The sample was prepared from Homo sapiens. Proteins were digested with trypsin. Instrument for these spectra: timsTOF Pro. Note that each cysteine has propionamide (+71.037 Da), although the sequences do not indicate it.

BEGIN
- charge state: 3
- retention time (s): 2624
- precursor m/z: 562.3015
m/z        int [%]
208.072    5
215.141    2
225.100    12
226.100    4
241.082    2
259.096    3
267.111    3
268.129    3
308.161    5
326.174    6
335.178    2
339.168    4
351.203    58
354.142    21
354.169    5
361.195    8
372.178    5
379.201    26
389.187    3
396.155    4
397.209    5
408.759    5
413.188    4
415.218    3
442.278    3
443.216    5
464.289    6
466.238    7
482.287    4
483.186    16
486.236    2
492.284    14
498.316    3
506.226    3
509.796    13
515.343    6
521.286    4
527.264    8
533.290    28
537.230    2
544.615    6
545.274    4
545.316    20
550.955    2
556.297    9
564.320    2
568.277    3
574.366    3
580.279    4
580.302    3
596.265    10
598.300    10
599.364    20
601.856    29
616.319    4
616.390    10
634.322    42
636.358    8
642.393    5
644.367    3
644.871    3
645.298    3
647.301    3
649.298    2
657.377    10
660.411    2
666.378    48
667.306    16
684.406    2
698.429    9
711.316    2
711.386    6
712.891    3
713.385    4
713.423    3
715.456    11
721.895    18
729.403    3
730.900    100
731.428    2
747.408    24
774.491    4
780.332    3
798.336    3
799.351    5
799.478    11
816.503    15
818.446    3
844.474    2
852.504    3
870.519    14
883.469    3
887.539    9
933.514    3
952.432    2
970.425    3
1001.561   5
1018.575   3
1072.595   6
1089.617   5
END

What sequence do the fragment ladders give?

With m/z 562.3015 and charge 3+, the precursor has a neutral mass of 1683.883 Da.

y fragments, read from the C-terminus, starting with one water and one proton (19.018):
y ion 515.343: +496.325 = an open gap
y ion 616.390: +101.047 = T
y ion 715.456: +99.066 = V
y ion 816.503: +101.047 = T
y ion 887.539: +71.036 = A
y ion 1018.575: +131.036 = M
y ion 1089.617: +71.042 = A
Subtract the last y ion from the whole peptide (MH+): 595.27 = an open gap

Take a proton (1.007) as the start and read the b series from the N-terminus:
b2 225.100: +224.093 = maybe H + S; order not shown
b3 354.142: +129.042 = E
b4 483.186: +129.044 = E
b5 596.265: +113.079 = L/I
b6 667.306: +71.041 = A
b7 798.336: +131.030 = M
b9 970.425: +172.089 = maybe A + T; order not shown

Partial sequence: (224.093 Da)EELAMATVT(496.325 Da). L = Leu or Ile.

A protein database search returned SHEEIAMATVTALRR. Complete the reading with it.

Gap 224.093 -> SH (224.091)
Gap 496.325 -> ALRR (496.323)
The whole peptide comes to 1683.873 Da, against 1683.883 measured.

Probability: 99%
Identified fragments: y13^2 (730.900), y12^2 (666.378), y11^2 (601.856), y14^3 (533.290), b3 (354.142), y10^2 (545.316), y5-NH3 (599.364), y13-H2O^2 (721.895), b4 (483.186), b6 (667.306), y7 (816.503), y8-NH3 (870.519), y9^2 (509.796), b2 (225.100), y6 (715.456), y7-NH3 (799.478), b5 (596.265), y12-H2O^2 (657.377), y5 (616.390), y8 (887.539), prec-H2O^3 (556.297), y6-NH3 (698.429), y4 (515.343), y10-NH3 (1072.595), y9-NH3 (1001.561), internal EEI-H2O (354.169), y7^2 (408.759), y10 (1089.617), internal EEI (372.178), internal EEIA (443.216), internal HEE (396.155), y9 (1018.575), internal HE (267.111), b7-H2O (780.332), y4-NH3 (498.316), b7 (798.336), internal TALR (442.278), b9 (970.425), a5 (568.277), b6-H2O (649.298), b9-H2O (952.432)